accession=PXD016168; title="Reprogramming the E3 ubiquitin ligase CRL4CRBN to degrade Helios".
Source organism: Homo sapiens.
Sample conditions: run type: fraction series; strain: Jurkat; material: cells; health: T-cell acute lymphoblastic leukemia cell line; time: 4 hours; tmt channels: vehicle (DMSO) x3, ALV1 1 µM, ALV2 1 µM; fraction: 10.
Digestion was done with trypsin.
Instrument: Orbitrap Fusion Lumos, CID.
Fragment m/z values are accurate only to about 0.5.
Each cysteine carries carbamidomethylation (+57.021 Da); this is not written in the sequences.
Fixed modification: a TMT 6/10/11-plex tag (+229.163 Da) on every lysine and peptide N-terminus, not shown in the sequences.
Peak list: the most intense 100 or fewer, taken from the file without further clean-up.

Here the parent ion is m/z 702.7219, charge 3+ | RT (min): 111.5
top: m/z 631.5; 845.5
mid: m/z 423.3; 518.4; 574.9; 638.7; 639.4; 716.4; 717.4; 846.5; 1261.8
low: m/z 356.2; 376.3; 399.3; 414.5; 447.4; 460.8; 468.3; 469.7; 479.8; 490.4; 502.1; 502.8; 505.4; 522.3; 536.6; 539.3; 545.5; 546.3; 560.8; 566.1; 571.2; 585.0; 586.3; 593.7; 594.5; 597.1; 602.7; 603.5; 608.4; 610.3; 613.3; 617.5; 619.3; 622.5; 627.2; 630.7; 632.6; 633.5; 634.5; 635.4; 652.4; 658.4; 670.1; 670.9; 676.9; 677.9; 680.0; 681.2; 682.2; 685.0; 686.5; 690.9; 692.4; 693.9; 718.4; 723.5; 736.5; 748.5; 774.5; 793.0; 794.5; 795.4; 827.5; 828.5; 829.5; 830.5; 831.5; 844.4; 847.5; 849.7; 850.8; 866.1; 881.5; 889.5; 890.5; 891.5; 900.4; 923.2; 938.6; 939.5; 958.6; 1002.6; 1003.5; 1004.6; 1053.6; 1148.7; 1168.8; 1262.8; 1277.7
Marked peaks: 490.4 y2 +NK | 845.5 y5 +PEE | 423.3 y5^2 | 958.6 y6 +I | 585.0 y8^2 +PL | 652.4 b4 | 723.5 b5 +A | 794.5 b6 +A | 938.6 b8 +SG | 518.4 b9^2 +P | 1148.7 b10 +L | 574.9 b10^2 | 1261.8 b11 +I | 631.5 b11^2 | 795.4 b6 isotope | 846.5 y5 isotope | 939.5 b8 isotope | 1262.8 b11 isotope
Peptide candidates: {"TSSFAASGPLIPEENK": "99%"}
Mods: only the fixed ones | Formula: C88[13C]8H154N20[15N]2O30 | Cleavages seen: 8 of 15 | Source protein: AP-4 complex subunit beta-1 (AP4B1, Q9Y6B7) | Position in protein: 591-606 | Taxon: Homo sapiens | Order not fixed by the main ion series: T1-F4, S7-G8, P12-E14, N15-K16